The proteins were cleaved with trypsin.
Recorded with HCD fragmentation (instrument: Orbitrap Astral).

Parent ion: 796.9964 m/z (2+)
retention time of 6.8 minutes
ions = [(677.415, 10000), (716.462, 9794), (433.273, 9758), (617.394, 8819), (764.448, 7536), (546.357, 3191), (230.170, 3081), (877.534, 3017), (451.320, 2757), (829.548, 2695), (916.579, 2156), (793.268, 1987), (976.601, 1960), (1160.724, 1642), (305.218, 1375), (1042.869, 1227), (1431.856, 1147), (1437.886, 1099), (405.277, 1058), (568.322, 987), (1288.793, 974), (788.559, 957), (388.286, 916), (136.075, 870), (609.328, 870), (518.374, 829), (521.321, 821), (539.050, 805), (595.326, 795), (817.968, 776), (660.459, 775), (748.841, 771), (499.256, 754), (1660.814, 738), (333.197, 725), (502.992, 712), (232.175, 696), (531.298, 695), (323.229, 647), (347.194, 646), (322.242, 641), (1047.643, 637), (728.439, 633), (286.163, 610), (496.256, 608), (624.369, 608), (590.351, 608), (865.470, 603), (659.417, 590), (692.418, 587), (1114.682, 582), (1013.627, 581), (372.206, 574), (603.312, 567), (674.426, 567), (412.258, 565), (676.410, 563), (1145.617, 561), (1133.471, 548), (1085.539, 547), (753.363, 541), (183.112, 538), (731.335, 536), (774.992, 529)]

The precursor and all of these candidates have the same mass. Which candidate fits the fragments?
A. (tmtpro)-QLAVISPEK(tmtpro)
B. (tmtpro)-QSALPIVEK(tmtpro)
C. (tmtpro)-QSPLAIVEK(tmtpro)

Answer: A
Matched b and y fragment ions: 14 for A, 4 for B and 4 for C.

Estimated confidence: almost certain, 99%
Peak labels: 677.415 [y3]; 716.462 [b4]; 433.273 [b1]; 617.394 [b3]; 764.448 [y4]; 546.357 [b2]; 877.534 [y5]; 451.320 [y1]; 829.548 [b5]; 916.579 [b6]; 976.601 [y6]; 1160.724 [y8]; 405.277 [a1]; 1047.643 [y7]; 1013.627 [b7]